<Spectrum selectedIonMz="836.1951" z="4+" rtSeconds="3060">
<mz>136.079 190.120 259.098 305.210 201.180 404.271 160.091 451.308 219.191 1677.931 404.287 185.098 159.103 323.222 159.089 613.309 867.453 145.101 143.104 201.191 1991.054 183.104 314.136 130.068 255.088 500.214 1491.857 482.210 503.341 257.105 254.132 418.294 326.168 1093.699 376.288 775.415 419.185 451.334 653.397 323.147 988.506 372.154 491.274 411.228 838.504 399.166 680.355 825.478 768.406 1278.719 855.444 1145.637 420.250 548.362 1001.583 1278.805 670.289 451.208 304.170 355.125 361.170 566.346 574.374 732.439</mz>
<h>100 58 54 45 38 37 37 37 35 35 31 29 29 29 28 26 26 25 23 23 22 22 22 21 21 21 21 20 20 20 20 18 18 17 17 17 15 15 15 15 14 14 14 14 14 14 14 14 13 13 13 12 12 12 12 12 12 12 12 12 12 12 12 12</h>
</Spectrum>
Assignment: [iTRAQ8plex]-VVASK[iTRAQ8plex]PDWWPSEWLQDQQQTAYA, 0.90
Mass error: +16.0 ppm
Share of listed intensity explained: 19%
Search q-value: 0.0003
Protein: CAF17 C-terminal domain-containing protein (Ahy_B05g079077, A0A444Z8X5)
Protein positions: 386-408
Precursor neutral mass: 3340.751 Da
Stretches of unproven order: S4-K5, P6-D7, P10-E12, W13-A23
Assignments: b1 +[iTRAQ8plex]-V = 404.271 | b2 +V = 503.341 | b3 +A = 574.374 | b5 +SK[iTRAQ8plex] = 1093.699 | b7²⁺ +PD = 653.397 | b8 +W = 1491.857 | b9 +W = 1677.931 | b12 +PSE = 1991.054 | a1 = 376.288 | imm W = 159.089 | tag ion = 305.210

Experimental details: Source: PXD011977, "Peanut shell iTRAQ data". The biological source of the sample is Arachis hypogaea. Protease for the digest: trypsin. Tandem mass spectra were obtained on TripleTOF 5600.